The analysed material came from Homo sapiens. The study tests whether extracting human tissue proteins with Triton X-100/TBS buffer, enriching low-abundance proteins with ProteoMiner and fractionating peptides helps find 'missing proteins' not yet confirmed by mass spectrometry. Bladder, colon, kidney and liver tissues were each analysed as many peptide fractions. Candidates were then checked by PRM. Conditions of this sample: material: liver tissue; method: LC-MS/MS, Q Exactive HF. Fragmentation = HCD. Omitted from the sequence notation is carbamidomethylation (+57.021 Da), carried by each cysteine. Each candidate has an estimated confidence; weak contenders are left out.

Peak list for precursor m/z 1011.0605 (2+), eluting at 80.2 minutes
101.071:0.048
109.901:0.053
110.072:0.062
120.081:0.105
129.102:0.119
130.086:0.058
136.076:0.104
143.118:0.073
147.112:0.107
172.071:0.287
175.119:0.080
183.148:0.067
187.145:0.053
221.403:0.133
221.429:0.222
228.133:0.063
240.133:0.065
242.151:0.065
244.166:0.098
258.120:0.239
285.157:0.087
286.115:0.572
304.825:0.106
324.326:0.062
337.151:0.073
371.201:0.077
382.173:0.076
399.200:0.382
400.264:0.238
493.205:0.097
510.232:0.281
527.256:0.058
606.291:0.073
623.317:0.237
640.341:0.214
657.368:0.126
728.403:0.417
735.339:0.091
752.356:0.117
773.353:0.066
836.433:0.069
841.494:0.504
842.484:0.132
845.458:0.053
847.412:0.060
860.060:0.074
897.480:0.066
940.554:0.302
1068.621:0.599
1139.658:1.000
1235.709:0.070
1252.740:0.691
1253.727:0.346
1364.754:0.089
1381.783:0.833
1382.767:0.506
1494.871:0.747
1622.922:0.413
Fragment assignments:
  147.11 y_1
  244.17 y_2
  400.26 y_3
  657.37 y_5
  728.40 y_6
  841.49 y_7
  940.55 y_8
  1068.62 y_9
  1139.66 y_10
  1252.74 y_11
  1381.78 y_12
  1494.87 y_13
  1622.92 y_14
  172.07 b_2
  286.12 b_3
  399.20 b_4
  527.26 b_5
  640.34 b_6
  1364.75 b_13
  129.10 y_1-H2O
  130.09 y_1-NH3
  1235.71 y_11-NH3
  382.17 b_4-NH3
  510.23 b_5-NH3
  623.32 b_6-NH3
  752.36 b_7-NH3
  258.12 a_3
  371.20 a_4
  228.13 int. NL
  242.15 int. LQ
  285.16 int. GNL
  101.07 imm Q
Top hit: NGNLQLELAQVLAQERPK (prob. 0.99)
Matched intensity: 76%
Backbone bonds with an ion: 15 of 17
From protein: Fatty acid synthase (FASN, P49327)
Neutral mass: 2020.106 Da
Order not fixed by the main ion series: N1-G2, Q14-E15